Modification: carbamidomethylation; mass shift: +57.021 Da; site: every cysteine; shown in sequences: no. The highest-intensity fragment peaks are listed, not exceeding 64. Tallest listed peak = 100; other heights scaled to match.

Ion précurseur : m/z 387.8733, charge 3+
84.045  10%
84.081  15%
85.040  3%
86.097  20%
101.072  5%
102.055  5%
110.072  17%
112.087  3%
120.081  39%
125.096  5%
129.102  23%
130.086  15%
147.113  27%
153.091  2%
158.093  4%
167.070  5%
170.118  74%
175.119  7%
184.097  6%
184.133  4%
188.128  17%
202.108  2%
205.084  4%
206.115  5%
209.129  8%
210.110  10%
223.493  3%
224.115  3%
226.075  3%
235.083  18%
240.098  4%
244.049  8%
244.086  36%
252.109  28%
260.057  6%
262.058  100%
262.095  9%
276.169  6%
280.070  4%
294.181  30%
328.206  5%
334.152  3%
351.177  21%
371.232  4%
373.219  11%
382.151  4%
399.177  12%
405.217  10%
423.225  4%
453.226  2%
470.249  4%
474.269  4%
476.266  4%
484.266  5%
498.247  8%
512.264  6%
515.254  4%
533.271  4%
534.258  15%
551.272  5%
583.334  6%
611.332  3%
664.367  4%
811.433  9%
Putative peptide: VNHFIQEFK
Assignment confidence: 0.99
Modifications: none; Monoisotopic mass: 1160.5978 Da; Error: +0.2 ppm; Share of listed intensity explained: 43%; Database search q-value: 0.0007; Observed mass: 1160.598 Da; Peptide ends: one end was not made by the enzyme; Stretches of unproven order: V1-H3
Assignments: {"84.045": "imm(E-18)", "84.081": "imm(K-17)", "86.097": "imm(L/I)", "101.072": "imm(Q)", "102.055": "imm(E)", "110.072": "imm(H)", "120.081": "imm(F)", "129.102": "y1-18", "130.086": "y1-17", "147.113": "y1", "276.169": "y2-18", "294.181": "y2", "334.152": "b3-17", "351.177": "b3", "399.177": "internal-NHF", "405.217": "y3-18", "423.225": "y3", "470.249": "a4", "498.247": "b4", "512.264": "internal-NHFI", "533.271": "y4-18", "534.258": "y4-17", "583.334": "a5", "611.332": "b5", "664.367": "y5", "811.433": "y6"}

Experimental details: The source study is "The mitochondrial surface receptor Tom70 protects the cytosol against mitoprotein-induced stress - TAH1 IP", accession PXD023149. Sampled organism(s): Saccharomyces cerevisiae. The sample: material: cell lysate; extract: GFP-Trap immunoprecipitate. Enzymatic digestion was performed using trypsin. Measured on Q Exactive HF. The software merged each recognised isotope cluster into one peak at charge 1.